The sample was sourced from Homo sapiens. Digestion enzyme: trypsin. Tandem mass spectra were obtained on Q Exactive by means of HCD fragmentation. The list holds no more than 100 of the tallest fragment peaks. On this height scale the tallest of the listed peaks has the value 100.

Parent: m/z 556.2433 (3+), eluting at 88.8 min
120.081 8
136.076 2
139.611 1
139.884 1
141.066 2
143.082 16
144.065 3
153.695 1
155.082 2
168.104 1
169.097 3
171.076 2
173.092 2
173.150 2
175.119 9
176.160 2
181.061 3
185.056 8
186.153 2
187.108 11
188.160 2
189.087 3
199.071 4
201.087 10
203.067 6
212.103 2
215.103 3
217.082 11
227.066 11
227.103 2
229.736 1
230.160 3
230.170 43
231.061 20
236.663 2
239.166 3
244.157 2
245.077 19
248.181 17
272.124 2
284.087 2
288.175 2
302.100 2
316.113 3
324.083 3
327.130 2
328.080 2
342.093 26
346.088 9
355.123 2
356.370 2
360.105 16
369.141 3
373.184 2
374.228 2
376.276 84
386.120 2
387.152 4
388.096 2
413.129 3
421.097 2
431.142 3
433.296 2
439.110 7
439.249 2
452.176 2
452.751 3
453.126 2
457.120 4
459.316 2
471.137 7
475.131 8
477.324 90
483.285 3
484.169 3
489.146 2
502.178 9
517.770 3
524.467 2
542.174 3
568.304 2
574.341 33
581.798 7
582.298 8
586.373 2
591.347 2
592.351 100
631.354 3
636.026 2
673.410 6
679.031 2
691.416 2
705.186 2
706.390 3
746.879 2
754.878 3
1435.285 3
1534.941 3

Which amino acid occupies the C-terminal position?
K = lysine.

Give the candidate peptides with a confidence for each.
AAEDDEDDDVDTK[+229.1629]
Confidence: almost certain

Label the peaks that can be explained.
143.082 b2
173.092 int AE-CO
187.108 int DV-CO
189.087 int DT-CO
199.071 int DT-H2O
201.087 int AE
203.067 int DD-CO
215.103 int DV
217.082 int DT
227.066 int ED-H2O
230.160 y2-H2O 2+
230.170 tag ion
231.061 int DD
239.166 y2 2+
245.077 int ED
272.124 b3
316.113 int AED
342.093 int EDD-H2O
346.088 int DDD
360.105 int EDD
369.141 b4-H2O
376.276 y1
387.152 b4
431.142 int AEDD
459.316 y2-H2O
475.131 int DDED
477.324 y2
484.169 b5-H2O
489.146 int EDDE
502.178 b5
574.341 y3-H2O
592.351 y3
673.410 y4-H2O
691.416 y4

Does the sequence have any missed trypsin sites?
No missed cleavages.